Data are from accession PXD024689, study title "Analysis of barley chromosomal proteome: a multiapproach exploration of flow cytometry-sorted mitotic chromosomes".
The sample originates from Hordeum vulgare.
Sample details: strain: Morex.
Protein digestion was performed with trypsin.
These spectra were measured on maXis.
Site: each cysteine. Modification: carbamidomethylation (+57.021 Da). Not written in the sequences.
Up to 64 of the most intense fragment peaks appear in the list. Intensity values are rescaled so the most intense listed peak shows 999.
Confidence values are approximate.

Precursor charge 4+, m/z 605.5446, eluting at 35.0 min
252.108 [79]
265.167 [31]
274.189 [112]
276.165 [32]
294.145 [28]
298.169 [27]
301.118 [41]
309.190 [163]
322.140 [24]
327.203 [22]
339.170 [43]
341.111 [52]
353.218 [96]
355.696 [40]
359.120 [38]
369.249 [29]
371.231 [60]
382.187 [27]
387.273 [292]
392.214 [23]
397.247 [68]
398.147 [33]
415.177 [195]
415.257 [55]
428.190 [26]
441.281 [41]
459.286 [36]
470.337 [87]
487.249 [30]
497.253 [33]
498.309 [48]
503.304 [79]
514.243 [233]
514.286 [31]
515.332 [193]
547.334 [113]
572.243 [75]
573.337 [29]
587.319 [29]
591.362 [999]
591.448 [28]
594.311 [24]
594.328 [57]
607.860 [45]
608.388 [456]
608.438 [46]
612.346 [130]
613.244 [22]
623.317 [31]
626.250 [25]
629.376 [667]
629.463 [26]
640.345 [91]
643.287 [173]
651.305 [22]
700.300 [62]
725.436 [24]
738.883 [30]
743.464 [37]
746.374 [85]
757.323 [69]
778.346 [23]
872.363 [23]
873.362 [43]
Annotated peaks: 274.189 -> y(2), 387.273 -> y(3), 515.332 -> y(4), 629.376 -> y(5), 738.883 -> y(12)^2, 252.108 -> b(2), 415.177 -> b(3), 514.243 -> b(4), 643.287 -> b(5), 700.300 -> b(6), 757.323 -> b(7), 872.363 -> b(8), 498.309 -> y(4)-NH3, 612.346 -> y(5)-NH3, 725.436 -> y(6)-NH3, 398.147 -> b(3)-NH3, 626.250 -> b(5)-NH3, 301.118 -> internal GGDA, 359.120 -> internal EGGD
Peptide matches:
1. NHYVEGGDAGNREDYINQLVR (99%)
Mods: none | Molecular formula: C102H155N33O36 | Theoretical neutral mass: 2418.1312 Da | Precursor mass error: +7.5 ppm | Share of listed intensity explained: 42% | Cleavages seen: 12 of 20 | Protein match: Predicted protein (F2D1H7) | Stretches of unproven order: N1-H2, G10-I16, V20-R21